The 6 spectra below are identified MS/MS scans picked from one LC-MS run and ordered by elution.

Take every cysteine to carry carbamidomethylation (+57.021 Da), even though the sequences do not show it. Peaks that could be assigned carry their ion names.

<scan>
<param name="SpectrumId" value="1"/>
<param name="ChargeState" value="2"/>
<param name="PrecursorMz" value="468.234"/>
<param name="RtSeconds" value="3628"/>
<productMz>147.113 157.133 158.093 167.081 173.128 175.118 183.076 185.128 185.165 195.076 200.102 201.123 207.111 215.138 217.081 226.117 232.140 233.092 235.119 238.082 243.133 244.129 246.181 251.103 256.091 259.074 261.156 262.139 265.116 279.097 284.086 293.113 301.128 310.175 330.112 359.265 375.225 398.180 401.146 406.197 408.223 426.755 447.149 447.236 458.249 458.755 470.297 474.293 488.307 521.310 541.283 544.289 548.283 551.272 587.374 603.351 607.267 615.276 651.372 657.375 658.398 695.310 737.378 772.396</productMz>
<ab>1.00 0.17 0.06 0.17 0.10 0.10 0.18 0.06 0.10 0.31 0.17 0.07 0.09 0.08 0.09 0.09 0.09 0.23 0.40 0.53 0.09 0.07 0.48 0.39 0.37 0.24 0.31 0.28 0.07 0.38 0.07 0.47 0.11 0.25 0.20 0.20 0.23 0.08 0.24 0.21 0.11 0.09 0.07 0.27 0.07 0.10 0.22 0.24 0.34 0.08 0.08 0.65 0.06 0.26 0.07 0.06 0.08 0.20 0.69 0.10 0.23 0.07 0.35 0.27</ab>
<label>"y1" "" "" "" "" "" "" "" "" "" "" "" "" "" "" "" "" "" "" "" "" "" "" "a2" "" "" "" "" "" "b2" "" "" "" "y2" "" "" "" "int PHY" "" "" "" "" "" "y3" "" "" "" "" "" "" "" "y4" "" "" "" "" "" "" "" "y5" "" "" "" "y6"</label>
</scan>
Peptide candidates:
* YDLPHYK, probability 99%
Modifications: none; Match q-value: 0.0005; Order not shown by the fragments: none

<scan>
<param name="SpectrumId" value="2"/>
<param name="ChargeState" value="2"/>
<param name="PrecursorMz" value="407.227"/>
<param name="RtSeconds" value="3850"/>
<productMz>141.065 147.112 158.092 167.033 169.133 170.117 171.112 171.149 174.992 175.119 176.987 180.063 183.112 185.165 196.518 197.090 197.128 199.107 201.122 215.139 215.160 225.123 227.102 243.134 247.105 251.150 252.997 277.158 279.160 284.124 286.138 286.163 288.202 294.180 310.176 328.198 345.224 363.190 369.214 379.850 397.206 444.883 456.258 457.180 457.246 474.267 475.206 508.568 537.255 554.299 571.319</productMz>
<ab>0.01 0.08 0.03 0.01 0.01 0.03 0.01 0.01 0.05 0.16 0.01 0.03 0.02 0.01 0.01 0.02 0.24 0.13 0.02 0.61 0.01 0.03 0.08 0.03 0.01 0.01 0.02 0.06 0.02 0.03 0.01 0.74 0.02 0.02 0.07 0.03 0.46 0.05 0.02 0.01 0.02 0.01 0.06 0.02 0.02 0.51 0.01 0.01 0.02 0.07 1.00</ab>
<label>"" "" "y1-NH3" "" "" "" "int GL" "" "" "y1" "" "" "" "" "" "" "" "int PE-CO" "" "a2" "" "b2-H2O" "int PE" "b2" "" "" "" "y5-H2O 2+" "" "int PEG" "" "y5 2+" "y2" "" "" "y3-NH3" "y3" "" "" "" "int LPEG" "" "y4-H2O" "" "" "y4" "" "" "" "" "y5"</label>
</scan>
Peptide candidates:
* ELPEGLR, probability 99%
Modifications: none; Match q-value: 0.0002; Protein match: Prepilin-type cleavage/methylation domain-containing protein (B9G79_10915, A0A1Z3N9E7); Order not shown by the fragments: E1-L2

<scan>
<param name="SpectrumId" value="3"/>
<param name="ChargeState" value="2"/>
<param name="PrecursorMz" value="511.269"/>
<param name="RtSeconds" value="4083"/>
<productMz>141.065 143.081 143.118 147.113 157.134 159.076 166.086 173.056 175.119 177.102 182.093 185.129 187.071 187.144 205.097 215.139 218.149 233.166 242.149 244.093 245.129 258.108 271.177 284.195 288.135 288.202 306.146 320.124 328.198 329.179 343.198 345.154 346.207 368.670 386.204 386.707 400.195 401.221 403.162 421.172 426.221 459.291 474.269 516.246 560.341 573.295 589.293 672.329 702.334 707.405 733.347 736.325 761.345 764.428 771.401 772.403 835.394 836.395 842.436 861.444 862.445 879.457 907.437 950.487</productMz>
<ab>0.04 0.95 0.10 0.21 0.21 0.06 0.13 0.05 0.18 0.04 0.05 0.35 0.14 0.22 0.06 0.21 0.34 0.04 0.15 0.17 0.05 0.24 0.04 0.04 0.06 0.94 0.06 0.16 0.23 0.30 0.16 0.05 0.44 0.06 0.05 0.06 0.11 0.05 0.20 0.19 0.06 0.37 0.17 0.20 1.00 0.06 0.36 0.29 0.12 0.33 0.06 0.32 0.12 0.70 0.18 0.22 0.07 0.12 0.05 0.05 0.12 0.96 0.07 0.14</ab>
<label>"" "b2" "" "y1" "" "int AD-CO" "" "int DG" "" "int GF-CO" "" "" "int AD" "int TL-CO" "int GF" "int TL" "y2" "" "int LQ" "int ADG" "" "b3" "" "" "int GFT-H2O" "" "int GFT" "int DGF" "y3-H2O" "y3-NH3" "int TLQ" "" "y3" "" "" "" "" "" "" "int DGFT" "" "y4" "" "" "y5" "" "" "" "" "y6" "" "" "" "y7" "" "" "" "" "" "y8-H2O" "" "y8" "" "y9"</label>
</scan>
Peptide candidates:
* AADGFTLQAK, probability 99%
Modifications: none; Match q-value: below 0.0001; Protein match: Uncharacterized protein (B9G79_10965, A0A1Z3N9B5); Order not shown by the fragments: none

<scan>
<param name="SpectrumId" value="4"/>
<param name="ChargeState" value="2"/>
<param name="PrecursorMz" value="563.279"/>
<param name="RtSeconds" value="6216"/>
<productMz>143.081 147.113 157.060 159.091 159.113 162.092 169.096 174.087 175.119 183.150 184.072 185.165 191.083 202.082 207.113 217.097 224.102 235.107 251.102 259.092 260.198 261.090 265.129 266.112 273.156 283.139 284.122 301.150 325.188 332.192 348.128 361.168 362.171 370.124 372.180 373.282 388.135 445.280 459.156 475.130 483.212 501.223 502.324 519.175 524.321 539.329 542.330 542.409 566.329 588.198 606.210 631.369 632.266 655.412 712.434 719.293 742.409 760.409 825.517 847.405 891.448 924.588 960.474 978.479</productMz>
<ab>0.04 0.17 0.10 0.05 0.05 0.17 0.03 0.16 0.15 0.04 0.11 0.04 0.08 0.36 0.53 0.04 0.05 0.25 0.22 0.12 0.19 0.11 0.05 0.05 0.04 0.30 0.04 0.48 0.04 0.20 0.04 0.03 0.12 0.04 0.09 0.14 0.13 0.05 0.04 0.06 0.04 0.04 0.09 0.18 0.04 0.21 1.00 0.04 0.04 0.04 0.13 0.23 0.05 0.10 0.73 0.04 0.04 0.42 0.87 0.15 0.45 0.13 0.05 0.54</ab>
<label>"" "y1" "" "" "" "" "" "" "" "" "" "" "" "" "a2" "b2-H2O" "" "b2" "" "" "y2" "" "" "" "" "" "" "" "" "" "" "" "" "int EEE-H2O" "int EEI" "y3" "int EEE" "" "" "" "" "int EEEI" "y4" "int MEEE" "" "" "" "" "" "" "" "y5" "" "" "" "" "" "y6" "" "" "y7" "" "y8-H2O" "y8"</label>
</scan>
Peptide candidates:
* FSMEEEILK, probability 99%
Modifications: none; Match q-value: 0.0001; Protein match: Type I restriction enzyme endonuclease subunit (hsdR, Q6MH63); Order not shown by the fragments: none
Likely also present: NSVLGLPLGGAK, charge 2, m/z 563.33; its peaks: b2 202.082, b3 301.150, y4 332.192, y5 445.280, y6 542.330, y7 655.412, y8 712.434, y9 825.517, y10 924.588

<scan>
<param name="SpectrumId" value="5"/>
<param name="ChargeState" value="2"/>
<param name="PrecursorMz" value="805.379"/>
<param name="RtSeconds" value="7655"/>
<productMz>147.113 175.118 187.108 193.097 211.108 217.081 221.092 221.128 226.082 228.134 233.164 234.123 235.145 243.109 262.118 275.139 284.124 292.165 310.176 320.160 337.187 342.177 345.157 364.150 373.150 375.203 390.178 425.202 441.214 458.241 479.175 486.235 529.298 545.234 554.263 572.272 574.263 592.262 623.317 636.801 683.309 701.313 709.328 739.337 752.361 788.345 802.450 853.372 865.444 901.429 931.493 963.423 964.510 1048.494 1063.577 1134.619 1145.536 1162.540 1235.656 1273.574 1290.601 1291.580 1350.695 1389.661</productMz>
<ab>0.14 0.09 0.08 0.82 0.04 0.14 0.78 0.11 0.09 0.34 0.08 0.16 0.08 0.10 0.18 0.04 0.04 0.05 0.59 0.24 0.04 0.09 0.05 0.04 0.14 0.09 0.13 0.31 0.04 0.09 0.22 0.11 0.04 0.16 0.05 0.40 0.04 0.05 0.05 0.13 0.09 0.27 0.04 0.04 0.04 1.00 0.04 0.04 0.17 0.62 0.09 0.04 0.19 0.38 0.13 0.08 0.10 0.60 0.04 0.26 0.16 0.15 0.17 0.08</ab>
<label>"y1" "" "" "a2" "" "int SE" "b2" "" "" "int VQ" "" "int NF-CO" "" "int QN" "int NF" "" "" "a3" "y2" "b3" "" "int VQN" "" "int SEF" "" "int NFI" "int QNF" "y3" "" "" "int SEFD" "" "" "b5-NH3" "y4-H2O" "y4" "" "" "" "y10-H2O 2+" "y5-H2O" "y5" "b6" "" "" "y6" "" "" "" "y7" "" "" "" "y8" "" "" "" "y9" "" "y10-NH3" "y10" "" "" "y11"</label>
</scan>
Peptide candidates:
* GYVQNFISEFDYK, probability 99%
Modifications: none; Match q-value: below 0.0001; Order not shown by the fragments: G1-Y2

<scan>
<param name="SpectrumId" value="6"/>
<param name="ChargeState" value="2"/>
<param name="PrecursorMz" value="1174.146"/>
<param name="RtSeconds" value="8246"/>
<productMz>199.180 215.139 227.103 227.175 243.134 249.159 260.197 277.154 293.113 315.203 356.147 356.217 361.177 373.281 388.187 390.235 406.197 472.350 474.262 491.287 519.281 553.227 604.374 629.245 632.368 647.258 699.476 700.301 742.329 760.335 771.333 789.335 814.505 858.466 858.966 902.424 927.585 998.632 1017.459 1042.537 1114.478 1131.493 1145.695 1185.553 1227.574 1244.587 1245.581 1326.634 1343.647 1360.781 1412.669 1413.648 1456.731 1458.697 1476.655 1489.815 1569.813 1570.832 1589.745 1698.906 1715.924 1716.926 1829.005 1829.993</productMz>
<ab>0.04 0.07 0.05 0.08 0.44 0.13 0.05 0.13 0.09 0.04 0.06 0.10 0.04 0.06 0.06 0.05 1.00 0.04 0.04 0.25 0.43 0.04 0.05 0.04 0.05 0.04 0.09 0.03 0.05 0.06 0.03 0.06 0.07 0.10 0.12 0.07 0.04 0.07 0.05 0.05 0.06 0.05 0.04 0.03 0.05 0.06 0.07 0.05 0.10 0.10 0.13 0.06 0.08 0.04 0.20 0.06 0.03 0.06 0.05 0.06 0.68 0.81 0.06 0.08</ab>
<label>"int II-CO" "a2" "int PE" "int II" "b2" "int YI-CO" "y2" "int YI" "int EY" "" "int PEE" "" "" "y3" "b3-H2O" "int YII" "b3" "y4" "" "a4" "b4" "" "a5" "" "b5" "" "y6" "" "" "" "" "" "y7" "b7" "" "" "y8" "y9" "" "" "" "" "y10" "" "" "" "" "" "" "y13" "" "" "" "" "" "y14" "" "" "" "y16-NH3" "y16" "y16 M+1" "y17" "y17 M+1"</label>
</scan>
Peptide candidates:
* IEYIIPEEGGTFAIDNLVIIK, probability 99%
Modifications: none; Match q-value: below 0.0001; Protein match: Uncharacterized protein (B9G79_11670, A0A1Z3N9Q2); Order not shown by the fragments: I1-E2, P6-E7, G9-T11, N16-L17, I20-K21

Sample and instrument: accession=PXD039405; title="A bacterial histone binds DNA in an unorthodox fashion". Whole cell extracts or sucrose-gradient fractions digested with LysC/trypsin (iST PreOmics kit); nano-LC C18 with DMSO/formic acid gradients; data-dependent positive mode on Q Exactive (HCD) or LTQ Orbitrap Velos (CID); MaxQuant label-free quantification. Recorded for this sample: organism: Bdellovibrio bacteriovorus; material: cells; extract: whole cell extract; method: Q Exactive, HCD, 120 min gradient. Digestion enzyme: trypsin. Acquired with HCD fragmentation.